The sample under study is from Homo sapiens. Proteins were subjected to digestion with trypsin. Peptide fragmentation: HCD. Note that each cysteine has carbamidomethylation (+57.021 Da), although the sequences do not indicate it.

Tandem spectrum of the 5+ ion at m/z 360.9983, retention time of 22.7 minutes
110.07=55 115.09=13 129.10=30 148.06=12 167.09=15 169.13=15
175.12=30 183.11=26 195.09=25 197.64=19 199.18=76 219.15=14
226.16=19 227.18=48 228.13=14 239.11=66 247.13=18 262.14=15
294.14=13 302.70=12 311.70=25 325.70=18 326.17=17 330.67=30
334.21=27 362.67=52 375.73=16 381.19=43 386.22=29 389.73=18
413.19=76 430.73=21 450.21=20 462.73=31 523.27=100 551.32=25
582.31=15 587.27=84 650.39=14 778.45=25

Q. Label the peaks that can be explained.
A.
110.07 → imm(H)
175.12 → y1
226.16 → b2
262.14 → y4-CH4SO++
294.14 → y4++
325.70 → b6++
326.17 → PVE internal
330.67 → y5-CH4SO++
362.67 → y5++
381.19 → y6-CH4SO++
386.22 → y3-CH4SO
389.73 → b7++
413.19 → y6++
430.73 → y7-CH4SO++
450.21 → y3
462.73 → y7++
523.27 → y4-CH4SO
551.32 → b5
587.27 → y4
650.39 → b6
778.45 → b7

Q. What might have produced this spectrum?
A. PKPVEVQVVTHHM(ox)QR
Posterior probability: 0.99
Also possible: none

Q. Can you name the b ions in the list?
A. b2, b5, b6 and b7.

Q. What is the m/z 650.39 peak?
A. Ion: b6. m/z: 650.39. Corresponds to the first 6 residues (PKPVEV), charge 1+.